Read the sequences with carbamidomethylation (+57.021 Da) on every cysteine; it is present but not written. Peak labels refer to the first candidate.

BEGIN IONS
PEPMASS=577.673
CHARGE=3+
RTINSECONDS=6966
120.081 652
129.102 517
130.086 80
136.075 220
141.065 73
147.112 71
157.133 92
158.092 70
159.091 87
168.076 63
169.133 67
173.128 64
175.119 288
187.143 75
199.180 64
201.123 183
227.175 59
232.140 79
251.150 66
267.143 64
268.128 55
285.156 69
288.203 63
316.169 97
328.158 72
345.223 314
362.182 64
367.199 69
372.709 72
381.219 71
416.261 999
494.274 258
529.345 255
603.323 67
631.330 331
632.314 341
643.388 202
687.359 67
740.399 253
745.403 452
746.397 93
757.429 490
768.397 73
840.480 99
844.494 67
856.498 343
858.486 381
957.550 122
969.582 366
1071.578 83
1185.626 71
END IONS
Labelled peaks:
- 175.119: y1+
- 232.140: y2+
- 345.223: y3+
- 416.261: y4+
- 529.345: y5+
- 643.388: y6+
- 757.429: y7+
- 856.498: y8+
- 969.582: y9+
- 285.156: b3+
- 740.399: y7-NH3+
- 168.076: b2-H2O+
- 267.143: b3-H2O+
- 268.128: b3-NH3+
- 367.199: b4-NH3+
- 494.274: b5-H2O+
- 631.330: b6-H2O+
- 632.314: b6-NH3+
- 316.169: b6-H2O++
- 745.403: b7-NH3+
- 372.709: b7-H2O++
- 858.486: b8-NH3+
- 957.550: b9-NH3+
- 1185.626: b11-NH3+
- 158.092: a2+
- 199.180: int. LL-CO
- 227.175: int. LL
- 251.150: int. HL
Candidate: QGVVQHLLVNNLALGR (99%)
Modified residues: none
Formula: C76H131N25O21
Theoretical neutral mass: 1729.9951 Da
Bonds covered: 10 of 15
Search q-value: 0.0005
Protein: Thioredoxin peroxidase 1 (PBANKA_1302800, A0A509AR63)
Taxon: Plasmodium berghei
Neutral mass: 1729.997 Da

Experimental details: Digestion protease: trypsin. Spectra from Q Exactive Plus.